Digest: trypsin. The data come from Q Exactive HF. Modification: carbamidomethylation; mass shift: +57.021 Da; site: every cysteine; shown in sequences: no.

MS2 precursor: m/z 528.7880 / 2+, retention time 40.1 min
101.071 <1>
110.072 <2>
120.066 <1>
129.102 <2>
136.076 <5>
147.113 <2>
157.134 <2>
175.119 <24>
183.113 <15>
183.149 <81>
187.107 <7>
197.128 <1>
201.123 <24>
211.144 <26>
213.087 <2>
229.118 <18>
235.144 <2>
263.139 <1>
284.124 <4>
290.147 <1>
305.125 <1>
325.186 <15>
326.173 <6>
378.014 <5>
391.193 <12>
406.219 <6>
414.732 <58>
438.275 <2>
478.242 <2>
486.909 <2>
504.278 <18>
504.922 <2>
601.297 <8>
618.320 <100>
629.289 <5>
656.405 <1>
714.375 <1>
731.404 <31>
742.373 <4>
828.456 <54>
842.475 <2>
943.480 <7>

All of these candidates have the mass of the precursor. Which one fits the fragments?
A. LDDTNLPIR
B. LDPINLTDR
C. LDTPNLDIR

B
Totals of matched b and y ions: 5 for A, 11 for B and 5 for C.

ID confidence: 99%
Marked peaks:
  175.119 y1
  290.147 y2
  391.193 y3
  504.278 y4
  618.320 y5
  731.404 y6
  828.456 y7
  414.732 y7²⁺
  943.480 y8
  229.118 b2
  326.173 b3
  601.297 y5-NH3
  714.375 y6-NH3
  406.219 y7-NH3²⁺
  201.123 a2
  183.149 internal-PI-CO
  211.144 internal-PI
  213.087 internal-DP
  325.186 internal-PIN